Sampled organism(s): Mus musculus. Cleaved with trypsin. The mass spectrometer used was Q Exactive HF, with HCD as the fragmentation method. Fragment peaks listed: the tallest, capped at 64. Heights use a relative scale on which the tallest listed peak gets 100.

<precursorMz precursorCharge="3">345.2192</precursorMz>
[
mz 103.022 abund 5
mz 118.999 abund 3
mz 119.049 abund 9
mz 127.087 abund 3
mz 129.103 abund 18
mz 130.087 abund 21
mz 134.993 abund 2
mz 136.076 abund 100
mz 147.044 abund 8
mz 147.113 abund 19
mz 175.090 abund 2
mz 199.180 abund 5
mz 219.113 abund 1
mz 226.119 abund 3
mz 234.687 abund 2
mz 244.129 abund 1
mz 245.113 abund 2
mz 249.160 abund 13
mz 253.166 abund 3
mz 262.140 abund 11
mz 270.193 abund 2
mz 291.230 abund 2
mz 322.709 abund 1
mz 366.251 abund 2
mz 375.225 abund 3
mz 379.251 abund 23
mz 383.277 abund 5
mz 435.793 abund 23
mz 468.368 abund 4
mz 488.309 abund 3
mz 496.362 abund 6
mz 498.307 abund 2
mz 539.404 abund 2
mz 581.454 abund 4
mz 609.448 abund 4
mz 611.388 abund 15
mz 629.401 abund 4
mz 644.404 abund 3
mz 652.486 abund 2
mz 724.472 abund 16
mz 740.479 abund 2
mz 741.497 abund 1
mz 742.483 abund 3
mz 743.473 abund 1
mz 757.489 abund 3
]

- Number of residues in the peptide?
  The peptide has 8 residues.

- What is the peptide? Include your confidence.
  YLLRLLDK - very high

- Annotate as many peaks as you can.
  129.10 [y1-H2O], 130.09 [y1-NH3], 136.08 [immonium Y], 147.11 [y1], 244.13 [y2-H2O], 245.11 [y2-NH3], 249.16 [a2], 262.14 [y2], 270.19 [int LR], 322.71 [y5++], 375.23 [y3], 379.25 [y6++], 383.28 [int LLR], 435.79 [y7++], 488.31 [y4], 496.36 [int LLRL], 498.31 [int RLLD], 644.40 [y5], 757.49 [y6]

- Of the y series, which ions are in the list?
  y1, y2, y3, y4, y5, y6 and y7.

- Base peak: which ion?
  The ion observed at m/z 136.076 is immonium Y. It represents the immonium ion of tyrosine.

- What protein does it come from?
  NADH-cytochrome b5 reductase 1 (Cyb5r1, Q9DB73), residues 47 to 54.

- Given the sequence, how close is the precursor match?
  m/z calculated: 345.2183. Resulting error: +2.5 ppm.